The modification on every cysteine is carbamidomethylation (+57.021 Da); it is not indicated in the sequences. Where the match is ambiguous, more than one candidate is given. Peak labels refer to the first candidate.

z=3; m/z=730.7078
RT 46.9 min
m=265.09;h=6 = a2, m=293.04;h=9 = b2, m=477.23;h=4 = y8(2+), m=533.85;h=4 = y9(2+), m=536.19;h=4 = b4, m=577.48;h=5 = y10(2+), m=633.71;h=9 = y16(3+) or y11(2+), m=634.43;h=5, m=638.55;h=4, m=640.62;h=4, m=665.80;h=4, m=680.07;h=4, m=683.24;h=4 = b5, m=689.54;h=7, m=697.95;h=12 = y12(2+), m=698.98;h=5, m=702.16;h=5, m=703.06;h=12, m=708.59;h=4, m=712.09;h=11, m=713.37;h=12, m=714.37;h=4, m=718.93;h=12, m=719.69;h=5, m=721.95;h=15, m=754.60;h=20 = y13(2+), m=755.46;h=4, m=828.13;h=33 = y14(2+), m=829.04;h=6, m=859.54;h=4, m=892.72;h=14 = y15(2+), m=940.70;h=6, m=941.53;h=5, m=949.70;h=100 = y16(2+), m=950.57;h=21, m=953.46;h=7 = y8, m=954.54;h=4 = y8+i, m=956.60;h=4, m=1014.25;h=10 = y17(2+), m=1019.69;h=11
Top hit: YENEFLQLSLPTQLEKTH
Assignment confidence: 0.99
Runners-up: n/a
Elemental formula: C99H152N24O32
Share of listed intensity explained: 59%
Cleavages seen: 9 of 17
Observed mass: 2189.102 Da
Residues the ladder does not order: Q7-L8, P11-H18

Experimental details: Sample details: run type: standard; material: synthetic tryptic peptide pool. Acquisition: CID on Orbitrap Fusion ETD. Low-resolution MS/MS; allow 0.5 m/z on fragment masses. No biological sample was used; the peptides were synthesised.